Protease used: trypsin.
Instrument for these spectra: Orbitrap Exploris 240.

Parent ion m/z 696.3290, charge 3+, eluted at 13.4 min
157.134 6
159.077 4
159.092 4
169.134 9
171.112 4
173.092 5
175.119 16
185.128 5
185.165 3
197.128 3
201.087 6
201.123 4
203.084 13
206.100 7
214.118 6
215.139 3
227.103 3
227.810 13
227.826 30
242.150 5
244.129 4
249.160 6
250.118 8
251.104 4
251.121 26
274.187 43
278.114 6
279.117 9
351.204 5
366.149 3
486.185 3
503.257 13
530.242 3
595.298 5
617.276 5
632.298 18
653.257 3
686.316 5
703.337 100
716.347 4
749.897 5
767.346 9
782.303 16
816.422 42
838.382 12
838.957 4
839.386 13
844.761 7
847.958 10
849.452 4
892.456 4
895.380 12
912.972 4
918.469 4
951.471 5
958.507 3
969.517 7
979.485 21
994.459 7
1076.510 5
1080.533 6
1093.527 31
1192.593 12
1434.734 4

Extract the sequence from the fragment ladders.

For the precursor at m/z 696.3290 in charge state 3+, the neutral mass is 2085.965 Da.

Stepping through the y ions from the C-terminus, beginning from water plus a proton (19.018):
y1 175.119: +156.101 = R
y2 274.187: +99.068 = V
y4 503.257: +229.070 = a gap that fits D + N (order open)
y5 632.298: +129.041 = E
y6 703.337: +71.039 = A
y7 816.422: +113.085 = L/I
y8 979.485: +163.063 = Y
y9 1093.527: +114.042 = N
y10 1192.593: +99.066 = V
y12 1434.734: +242.141 = a gap that fits E + L/I, or K + N (order open)
The whole peptide (MH+) lies 652.24 above the last y ion, matching a gap that this step does not resolve

b ions in order from the N-terminus, measured from a proton (1.007):
b2 279.117: +278.110 = a gap that fits D + Y, or F + M (order open)
b3 366.149: +87.032 = S
b 653.257: +287.108 = a gap that fits T + W (order open)
b 782.303: +129.046 = E
b 895.380: +113.077 = L/I
b 994.459: +99.079 = V

Combined: <gap 278.110>S<gap 287.108>ELVNYLAE<gap 229.070>VR. These steps give only the mass of each gap. Any L could be I.

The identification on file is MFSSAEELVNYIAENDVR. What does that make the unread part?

- MF: calculated 278.109, observed 278.110
- SAE: calculated 287.112, observed 287.108
- ND: calculated 229.070, observed 229.070
Its calculated mass is 2085.968 Da, and the precursor gives 2085.965.

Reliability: 99%
Fragment assignments: y6 703.34, y2 274.19, y7 816.42, y9 1093.53, a2 251.12, y8 979.49, y5 632.30, y1 175.12, b7 782.30, y4 503.26, b8 895.38, y10 1192.59, b2 279.12, internal NY-CO 250.12, b9 994.46, internal IA-CO 157.13, internal AE 201.09, internal VN 214.12, internal NY 278.11, y9-NH3 1076.51, y6-NH3 686.32, internal AE-CO 173.09, internal IA 185.13, y12 1434.73, internal SA 159.08, b3 366.15, b6 653.26